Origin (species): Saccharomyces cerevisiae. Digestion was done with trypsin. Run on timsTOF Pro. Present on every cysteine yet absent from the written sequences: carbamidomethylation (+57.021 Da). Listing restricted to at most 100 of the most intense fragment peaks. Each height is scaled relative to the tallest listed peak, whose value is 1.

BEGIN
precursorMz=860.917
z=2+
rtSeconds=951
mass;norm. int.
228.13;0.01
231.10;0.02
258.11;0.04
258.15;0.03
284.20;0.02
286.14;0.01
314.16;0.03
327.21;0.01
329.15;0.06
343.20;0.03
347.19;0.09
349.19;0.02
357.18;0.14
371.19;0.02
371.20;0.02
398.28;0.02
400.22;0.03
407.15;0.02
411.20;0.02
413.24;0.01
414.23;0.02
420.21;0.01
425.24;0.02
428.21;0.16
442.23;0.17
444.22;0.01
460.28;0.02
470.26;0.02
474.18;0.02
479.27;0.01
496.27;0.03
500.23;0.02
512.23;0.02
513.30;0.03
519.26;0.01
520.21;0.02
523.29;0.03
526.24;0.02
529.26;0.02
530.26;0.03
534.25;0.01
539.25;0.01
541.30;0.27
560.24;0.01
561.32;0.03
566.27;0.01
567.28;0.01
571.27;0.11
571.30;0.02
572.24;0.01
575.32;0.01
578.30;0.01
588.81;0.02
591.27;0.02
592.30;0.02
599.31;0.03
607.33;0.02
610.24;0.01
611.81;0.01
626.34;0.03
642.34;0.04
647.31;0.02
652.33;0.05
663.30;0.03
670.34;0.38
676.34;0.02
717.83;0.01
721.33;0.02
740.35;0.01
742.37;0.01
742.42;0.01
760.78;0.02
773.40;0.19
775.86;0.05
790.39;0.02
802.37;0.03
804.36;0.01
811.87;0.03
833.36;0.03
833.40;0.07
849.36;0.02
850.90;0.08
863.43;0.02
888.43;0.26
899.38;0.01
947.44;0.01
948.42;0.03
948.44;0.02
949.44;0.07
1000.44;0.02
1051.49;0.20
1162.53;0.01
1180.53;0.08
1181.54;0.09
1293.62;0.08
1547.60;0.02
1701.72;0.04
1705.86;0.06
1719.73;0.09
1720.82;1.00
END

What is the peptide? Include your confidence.
VAADALEYDPDTIAEK
Estimated confidence: 0.99
Next best: none in contention

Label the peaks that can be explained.
y3: 347.19
y4: 460.28
y5: 561.32
y6: 676.34
y7: 773.40
y8: 888.43
y9: 1051.49
y10: 1180.53
y11: 1293.62
y11++: 647.31
y13++: 740.35
y14++: 775.86
b4: 357.18
b5: 428.21
b6: 541.30
b7: 670.34
b8: 833.40
b9: 948.44
y2-H2O: 258.15
y10-H2O: 1162.53
y15-H2O++: 802.37
b6-H2O: 523.29
b7-H2O: 652.33
a5: 400.22
a6: 513.30
a7: 642.34
precursor: 1720.82
internal AAD: 258.11
internal AADA: 329.15
y10 isotope: 1181.54

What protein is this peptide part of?
Transcription elongation factor SPT6 (SPT6, P23615), residues 1032 to 1047.

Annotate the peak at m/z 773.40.
The peak at m/z 773.40 comes from y7, that is, the last 7 residues (PDTIAEK), charge 1+.

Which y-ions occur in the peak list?
y3, y4, y5, y6, y7, y8, y9, y10, y11, y13 and y14.